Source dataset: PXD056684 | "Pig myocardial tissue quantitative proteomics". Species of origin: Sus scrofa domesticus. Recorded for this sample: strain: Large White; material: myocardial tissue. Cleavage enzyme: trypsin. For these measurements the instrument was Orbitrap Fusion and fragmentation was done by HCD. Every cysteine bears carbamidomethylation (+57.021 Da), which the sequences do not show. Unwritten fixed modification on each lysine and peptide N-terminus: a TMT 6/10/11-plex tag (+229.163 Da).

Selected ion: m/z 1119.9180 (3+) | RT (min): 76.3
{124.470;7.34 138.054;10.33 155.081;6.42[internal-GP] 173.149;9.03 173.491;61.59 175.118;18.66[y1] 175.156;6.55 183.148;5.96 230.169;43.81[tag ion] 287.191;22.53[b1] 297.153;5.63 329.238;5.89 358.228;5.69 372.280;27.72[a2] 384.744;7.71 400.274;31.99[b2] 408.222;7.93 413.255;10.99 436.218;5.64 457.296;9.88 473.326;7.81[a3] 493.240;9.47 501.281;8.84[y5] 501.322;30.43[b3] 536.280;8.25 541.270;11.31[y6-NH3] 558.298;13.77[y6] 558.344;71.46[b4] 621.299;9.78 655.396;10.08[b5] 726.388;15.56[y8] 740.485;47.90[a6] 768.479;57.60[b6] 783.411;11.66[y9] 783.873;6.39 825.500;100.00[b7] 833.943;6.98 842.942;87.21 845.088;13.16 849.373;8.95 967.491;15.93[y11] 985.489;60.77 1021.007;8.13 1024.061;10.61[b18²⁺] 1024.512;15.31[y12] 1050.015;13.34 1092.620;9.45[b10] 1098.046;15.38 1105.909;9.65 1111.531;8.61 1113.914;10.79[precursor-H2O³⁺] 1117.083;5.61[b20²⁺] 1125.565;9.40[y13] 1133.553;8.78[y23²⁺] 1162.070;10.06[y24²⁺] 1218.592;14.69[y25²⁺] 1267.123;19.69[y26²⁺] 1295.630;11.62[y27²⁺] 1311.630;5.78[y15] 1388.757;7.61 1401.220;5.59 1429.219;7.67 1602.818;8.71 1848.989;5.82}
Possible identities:
- GLTGPIGPP(+15.99)GP(+15.99)AGAP(+15.99)GDKGETGPSGPAGPTGAR: 0.65
Neutral mass: 3356.732 Da